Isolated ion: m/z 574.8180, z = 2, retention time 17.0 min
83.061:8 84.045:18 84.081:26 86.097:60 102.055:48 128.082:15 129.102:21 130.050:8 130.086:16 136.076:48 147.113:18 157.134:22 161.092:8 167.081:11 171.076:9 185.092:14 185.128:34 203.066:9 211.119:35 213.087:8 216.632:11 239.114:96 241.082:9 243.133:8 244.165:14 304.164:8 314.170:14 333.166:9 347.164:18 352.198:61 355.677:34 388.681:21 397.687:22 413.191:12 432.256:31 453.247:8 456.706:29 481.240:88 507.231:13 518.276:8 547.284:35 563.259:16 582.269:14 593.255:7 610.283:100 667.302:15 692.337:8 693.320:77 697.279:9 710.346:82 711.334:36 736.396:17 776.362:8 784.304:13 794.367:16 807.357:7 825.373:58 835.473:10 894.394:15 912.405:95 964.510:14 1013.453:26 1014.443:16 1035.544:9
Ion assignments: 84.05 E-H2O immonium; 84.08 K-NH3 immonium; 86.10 L/I immonium; 102.06 E immonium; 129.10 y1-H2O+; 130.09 y1-NH3+; 136.08 Y immonium; 147.11 y1+; 157.13 a2+; 185.13 b2+; 244.17 y2+; 314.17 b3+; 518.28 y9++; 736.40 y6+; 835.47 y7+; 964.51 y8+; 1035.54 y9+
Leading candidate: IAEVSNYKPK
Est. probability: 99%
PTMs: none
Elemental formula: C52H85N13O16
Theoretical neutral mass: 1147.6237 Da
Error: -2.0 ppm
Share of listed intensity explained: 24%
Bond coverage: 6 of 9
Taxon: Paracoccus denitrificans
Observed mass: 1147.621 Da
Order taken from the database: S5-K8

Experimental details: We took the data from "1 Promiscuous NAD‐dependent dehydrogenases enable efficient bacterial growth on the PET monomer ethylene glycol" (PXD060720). Organism(s): Paracoccus denitrificans SD1. Sample details: material: cells. Proteolytic enzyme: trypsin. Spectra from Orbitrap Exploris 480, fragmentation method HCD.